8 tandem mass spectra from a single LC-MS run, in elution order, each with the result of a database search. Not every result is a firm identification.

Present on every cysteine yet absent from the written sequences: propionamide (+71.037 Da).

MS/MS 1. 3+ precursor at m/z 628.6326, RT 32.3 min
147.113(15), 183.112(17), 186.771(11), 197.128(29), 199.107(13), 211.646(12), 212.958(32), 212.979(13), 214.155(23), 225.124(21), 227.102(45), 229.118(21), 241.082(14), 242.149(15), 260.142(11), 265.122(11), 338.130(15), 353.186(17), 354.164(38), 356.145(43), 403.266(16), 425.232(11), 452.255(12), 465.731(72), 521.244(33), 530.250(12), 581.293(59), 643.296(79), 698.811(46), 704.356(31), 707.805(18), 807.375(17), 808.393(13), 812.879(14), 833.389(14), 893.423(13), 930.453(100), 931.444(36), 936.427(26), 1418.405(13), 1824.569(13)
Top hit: QLEVEPEEPEGEN(+0.98)KQK (0.95)
Precursor mass error: -1.9 ppm
Matched peaks: y_1 = 147.113 | internal EP-28 = 199.107 | a_2 = 214.155 | b_2-17 = 225.124 | internal EP = 227.102 | internal EV = 229.118 | b_2 = 242.149 | b_3-18 = 353.186 | b_3-17 = 354.164 | internal EPE = 356.145 | y_3 = 403.266 | b_4-18 = 452.255 | y_8^2 = 465.731 | y_9-18^2 = 521.244 | y_9^2 = 530.250 | b_5-18 = 581.293 | y_11^2 = 643.296 | y_12-18^2 = 698.811 | y_6 = 704.356 | y_7 = 833.389 | y_8 = 930.453 | b_8-18 = 936.427

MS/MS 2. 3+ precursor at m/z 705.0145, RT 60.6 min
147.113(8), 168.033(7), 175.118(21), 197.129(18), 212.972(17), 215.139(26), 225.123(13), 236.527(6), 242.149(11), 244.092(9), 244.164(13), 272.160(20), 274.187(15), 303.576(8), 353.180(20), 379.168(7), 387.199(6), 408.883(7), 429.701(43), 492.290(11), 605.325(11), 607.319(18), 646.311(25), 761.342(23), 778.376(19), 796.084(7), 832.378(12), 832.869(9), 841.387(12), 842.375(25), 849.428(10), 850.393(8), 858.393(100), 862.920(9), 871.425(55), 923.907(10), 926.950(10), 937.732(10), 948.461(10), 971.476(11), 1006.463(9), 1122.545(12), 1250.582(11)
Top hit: ELQPGSHIQSDAEIDAFVR isolated at M+1 (0.90)
Matched peaks: y_1 = 175.118 | a_2 = 215.139 | b_2-18 = 225.123 | y_2 = 274.187 | b_3-18 = 353.180 | internal PGSH = 379.168 | y_4 = 492.290 | y_5 = 607.319 | y_16-17^2 = 862.920 | y_16^2 = 871.425 | y_17-17^2 = 926.950 | y_10 = 1122.545

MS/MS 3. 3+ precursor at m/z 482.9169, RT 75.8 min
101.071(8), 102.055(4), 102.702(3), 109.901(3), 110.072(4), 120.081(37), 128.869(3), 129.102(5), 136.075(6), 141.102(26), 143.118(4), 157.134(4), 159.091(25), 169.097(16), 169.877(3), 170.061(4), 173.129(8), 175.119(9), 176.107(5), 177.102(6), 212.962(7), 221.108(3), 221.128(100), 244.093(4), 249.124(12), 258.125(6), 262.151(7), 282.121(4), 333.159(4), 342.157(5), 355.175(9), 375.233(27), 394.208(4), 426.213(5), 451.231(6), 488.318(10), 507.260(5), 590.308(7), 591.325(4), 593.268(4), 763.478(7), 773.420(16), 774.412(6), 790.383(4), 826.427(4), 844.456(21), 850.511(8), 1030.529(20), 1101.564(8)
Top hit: TFPAWADT(-18.01)SILSR (0.35); TFPAWAD(-18.01)TSILSR (0.30); TFPAWADTS(-18.01)ILSR (0.20)
Positional isomers that this scan does not fully resolve.
Matched peaks (best match): immonium F = 120.081 | internal PA-28 = 141.102 | immonium W = 159.091 | internal PA = 169.097 | y_1 = 175.119 | a_2 = 221.128 | b_2 = 249.124 | internal AW = 258.125 | y_2 = 262.151 | internal PAW = 355.175 | y_3 = 375.233 | internal PAWA = 426.213 | y_4 = 488.318 | y_9-17^2 = 507.260 | y_7 = 773.420 | y_8-18 = 826.427 | y_8 = 844.456 | y_9 = 1030.529 | y_10 = 1101.564

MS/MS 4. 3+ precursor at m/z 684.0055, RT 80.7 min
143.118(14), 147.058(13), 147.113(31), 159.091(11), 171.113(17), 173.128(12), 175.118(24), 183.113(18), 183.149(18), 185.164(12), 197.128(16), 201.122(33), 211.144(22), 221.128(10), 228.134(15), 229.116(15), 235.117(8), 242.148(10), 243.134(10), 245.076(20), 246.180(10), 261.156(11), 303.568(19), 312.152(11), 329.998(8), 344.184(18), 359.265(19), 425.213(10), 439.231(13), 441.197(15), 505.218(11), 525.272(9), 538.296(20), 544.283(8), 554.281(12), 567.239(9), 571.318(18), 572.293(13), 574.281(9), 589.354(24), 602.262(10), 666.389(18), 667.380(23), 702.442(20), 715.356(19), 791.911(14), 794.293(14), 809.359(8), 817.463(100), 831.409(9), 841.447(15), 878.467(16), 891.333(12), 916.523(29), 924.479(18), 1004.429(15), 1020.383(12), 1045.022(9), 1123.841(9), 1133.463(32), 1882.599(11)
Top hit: IPHFGYCDEVDLTELVK isolated at M+1 (0.99)
Matched peaks: y_1 = 147.113 | a_2 = 183.149 | b_2 = 211.144 | y_2 = 246.180 | internal LTE = 344.184 | y_3 = 359.265 | internal HFGY = 505.218 | b_9^2 = 567.239 | y_10-17^2 = 572.293 | y_5 = 589.354 | y_6 = 702.442 | b_6 = 715.356 | y_7 = 817.463 | y_8 = 916.523 | b_8 = 1004.429 | b_9 = 1133.463

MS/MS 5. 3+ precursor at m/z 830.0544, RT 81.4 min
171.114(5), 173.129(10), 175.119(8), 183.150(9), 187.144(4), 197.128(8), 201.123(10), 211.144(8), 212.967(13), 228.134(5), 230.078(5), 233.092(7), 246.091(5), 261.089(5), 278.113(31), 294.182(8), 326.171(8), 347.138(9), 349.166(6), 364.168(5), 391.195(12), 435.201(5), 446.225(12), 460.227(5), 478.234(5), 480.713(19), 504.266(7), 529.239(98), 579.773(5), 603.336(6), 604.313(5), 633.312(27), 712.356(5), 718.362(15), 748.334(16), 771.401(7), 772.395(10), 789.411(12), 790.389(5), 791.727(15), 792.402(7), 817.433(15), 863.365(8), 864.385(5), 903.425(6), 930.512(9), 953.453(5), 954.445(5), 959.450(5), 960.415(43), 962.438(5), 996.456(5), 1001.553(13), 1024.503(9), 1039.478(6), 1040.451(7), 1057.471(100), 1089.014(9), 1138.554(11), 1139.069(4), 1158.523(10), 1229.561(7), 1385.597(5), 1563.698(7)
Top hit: YNLSPTIFFCATPPDDGNLCR isolated at M+2 (0.99)
Matched peaks: internal LS-28 = 173.129 | y_1 = 175.119 | internal LS = 201.123 | internal NL = 228.134 | internal CA = 246.091 | b_2-17 = 261.089 | b_2 = 278.113 | internal CAT = 347.138 | y_2 = 349.166 | b_3 = 391.195 | b_4-18 = 460.227 | b_4 = 478.234 | y_8^2 = 480.713 | y_9^2 = 529.239 | y_10^2 = 579.773 | y_5 = 633.312 | y_6 = 748.334 | b_7-18 = 771.401 | b_7-17 = 772.395 | b_7 = 789.411 | y_7 = 863.365 | y_8 = 960.415 | y_17-17^2 = 996.456 | y_9-18 = 1039.478 | y_9-17 = 1040.451 | y_9 = 1057.471 | y_10 = 1158.523 | y_11 = 1229.561 | y_12-18 = 1385.597

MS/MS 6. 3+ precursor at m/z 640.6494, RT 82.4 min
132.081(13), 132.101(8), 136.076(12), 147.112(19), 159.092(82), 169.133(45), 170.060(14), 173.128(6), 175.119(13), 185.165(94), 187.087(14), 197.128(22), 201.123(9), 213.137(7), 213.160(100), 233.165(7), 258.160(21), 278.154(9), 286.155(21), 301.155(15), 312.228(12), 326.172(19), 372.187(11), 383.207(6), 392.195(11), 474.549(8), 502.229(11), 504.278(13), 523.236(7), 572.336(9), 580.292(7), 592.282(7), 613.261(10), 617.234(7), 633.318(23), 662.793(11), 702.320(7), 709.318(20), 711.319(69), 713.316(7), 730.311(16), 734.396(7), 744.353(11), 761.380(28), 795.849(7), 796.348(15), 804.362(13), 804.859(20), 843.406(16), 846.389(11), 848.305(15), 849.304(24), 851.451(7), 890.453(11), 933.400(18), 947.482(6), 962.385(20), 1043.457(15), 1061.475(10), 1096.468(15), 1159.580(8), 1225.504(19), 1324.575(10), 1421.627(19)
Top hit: VLVWPVEYSHWMNMK isolated at M+1 (0.98)
Matched peaks: immonium Y = 136.076 | y_1 = 147.112 | immonium W = 159.092 | internal PV-28 = 169.133 | a_2 = 185.165 | internal PV = 197.128 | b_2 = 213.160 | internal VW-28 = 258.160 | y_2 = 278.154 | internal VW = 286.155 | b_3 = 312.228 | internal PVE = 326.172 | internal VWP = 383.207 | y_3 = 392.195 | y_4 = 523.236 | y_9^2 = 613.261 | y_10^2 = 662.793 | y_11-18^2 = 702.320 | y_5 = 709.318 | y_11^2 = 711.319 | y_12-17^2 = 795.849 | y_12-17^2 13C = 796.348 | y_12^2 = 804.362 | y_12^2 13C = 804.859 | y_7 = 933.400 | y_8 = 1096.468 | y_9 = 1225.504 | y_10 = 1324.575 | y_11 = 1421.627

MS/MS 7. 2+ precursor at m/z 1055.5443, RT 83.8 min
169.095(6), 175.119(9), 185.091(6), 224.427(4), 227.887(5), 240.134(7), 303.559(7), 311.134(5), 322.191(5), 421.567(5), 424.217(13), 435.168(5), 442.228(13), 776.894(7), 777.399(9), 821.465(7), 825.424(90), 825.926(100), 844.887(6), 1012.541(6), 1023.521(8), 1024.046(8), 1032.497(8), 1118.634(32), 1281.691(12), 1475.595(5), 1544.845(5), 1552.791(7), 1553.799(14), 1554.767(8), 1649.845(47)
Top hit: GSLTTPPCYPTVLWTVFR isolated at M+1 (0.90)
Matched peaks: y_1 = 175.119 | b_3-18 = 240.134 | y_2 = 322.191 | internal PCY = 435.168 | b_5-18 = 442.228 | y_12^2 = 776.894 | y_12^2 13C = 777.399 | y_6 = 821.465 | y_13^2 = 825.424 | y_13^2 13C = 825.926 | y_9 = 1118.634 | y_10 = 1281.691 | y_12 = 1552.791 | y_12 13C = 1553.799 | y_13 = 1649.845

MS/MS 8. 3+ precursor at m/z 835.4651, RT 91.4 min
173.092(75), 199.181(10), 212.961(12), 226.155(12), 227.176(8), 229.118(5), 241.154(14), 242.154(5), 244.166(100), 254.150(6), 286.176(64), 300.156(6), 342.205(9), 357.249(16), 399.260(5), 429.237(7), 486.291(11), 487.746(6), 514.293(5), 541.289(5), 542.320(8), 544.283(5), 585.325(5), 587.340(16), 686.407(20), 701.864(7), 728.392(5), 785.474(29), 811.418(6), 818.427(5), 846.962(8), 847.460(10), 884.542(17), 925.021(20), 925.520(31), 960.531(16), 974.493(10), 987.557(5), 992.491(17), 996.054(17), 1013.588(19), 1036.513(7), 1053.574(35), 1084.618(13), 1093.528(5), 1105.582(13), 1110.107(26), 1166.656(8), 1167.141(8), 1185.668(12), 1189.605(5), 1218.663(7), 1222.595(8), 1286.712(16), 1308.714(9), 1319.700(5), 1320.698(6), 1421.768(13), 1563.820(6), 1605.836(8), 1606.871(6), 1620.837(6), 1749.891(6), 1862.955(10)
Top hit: no peptide assigned

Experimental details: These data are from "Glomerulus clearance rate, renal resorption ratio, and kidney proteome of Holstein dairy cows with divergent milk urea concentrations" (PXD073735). The analysed material came from Bos taurus. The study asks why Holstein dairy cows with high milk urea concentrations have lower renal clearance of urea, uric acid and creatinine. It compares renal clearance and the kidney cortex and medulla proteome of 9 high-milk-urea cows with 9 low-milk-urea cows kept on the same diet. Recorded for this sample: strain: German Holstein; material: kidney cortex and medulla; medium: total mixed ration, 15% crude protein. Digestion was done with trypsin. For these measurements the instrument was Q Exactive HF.